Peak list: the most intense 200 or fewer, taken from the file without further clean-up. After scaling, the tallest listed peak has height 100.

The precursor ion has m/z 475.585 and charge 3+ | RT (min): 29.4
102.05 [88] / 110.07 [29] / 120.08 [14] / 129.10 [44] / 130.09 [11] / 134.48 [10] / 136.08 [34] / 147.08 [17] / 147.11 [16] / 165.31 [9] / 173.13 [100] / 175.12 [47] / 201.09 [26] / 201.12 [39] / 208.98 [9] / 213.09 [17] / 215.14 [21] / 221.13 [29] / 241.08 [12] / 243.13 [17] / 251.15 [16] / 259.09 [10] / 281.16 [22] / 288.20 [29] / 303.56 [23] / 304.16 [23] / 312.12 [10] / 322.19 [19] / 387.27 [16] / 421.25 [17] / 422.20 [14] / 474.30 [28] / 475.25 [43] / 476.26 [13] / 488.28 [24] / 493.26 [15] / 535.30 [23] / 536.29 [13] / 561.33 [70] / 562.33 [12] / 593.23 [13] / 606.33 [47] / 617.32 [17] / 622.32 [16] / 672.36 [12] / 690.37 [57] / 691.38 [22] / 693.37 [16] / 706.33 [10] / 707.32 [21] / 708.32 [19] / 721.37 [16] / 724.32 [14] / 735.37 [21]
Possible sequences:
1) LHAVNAEESSVLR (90%)
Modified residues: none
Molecular formula: C60H101N19O21
Calculated monoisotopic mass: 1423.7419 Da
Explained intensity: 39%
Bond coverage: 10 of 12
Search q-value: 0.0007
Residues the ladder does not order: L1-H2
Annotation: imm. E = 102.05, y5+ = 561.33, y6+ = 690.37, b6+ = 606.33, y1+ = 175.12, imm. H = 110.07, y2+ = 288.20, b5+ = 535.30, y6+ M+1 = 691.38, b7+ = 735.37, b3+ = 322.19, b4+ = 421.25, y3+ = 387.27, b2+ = 251.15, y6-H2O+ = 672.36, y5+ M+1 = 562.33

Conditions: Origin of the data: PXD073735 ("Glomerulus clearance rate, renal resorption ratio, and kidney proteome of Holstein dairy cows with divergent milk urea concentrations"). The sample comes from Bos taurus. Sample details: strain: German Holstein; material: kidney cortex and medulla; medium: total mixed ration, 15% crude protein. Enzymatic digestion was performed using trypsin. The instrument was Q Exactive HF.